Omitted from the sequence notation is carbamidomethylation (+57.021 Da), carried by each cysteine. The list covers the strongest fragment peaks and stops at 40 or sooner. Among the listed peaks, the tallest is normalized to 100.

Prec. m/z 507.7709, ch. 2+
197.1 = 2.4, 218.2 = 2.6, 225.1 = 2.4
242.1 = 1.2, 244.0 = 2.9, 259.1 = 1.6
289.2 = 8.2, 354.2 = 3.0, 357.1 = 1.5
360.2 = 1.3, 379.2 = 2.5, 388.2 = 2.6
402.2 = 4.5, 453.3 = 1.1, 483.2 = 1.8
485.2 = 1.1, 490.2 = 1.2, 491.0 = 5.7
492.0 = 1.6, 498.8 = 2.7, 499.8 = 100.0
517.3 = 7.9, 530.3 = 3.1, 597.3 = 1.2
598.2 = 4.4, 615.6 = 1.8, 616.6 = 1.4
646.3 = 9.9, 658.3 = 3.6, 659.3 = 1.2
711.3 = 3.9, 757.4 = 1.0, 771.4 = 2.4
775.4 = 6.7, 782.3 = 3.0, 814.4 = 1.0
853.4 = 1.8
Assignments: y5 at 530.3; y6 +Q at 658.3; y7 +I at 771.4; b2 +DQ at 244.0; precursor-H2O²⁺ at 498.8; y6 13C at 659.3
Call: DQIQGLQGR
Certainty: high, 90%
Mods: none
Formula: C41H71N15O15
Calculated mass: 1013.5254 Da
Mass error: +1.8 ppm
Intensity explained: 8%
Bond coverage: 3 of 8
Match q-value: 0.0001
Source protein: Fibroleukin (Fgl2, P12804)
Location: 142-150

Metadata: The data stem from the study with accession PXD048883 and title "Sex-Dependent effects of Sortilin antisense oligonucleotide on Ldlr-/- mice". Taxonomy: Mus musculus. Experimental condition: material: aortic arch; genotype: Ldlr knockout; medium: high-fat diet; time: 15 weeks of treatment; treatment: control antisense oligonucleotide (ASO-CT). Proteolytic enzyme: trypsin. Instrument: Orbitrap Fusion Lumos, CID. Fragment m/z values are accurate only to about 0.5.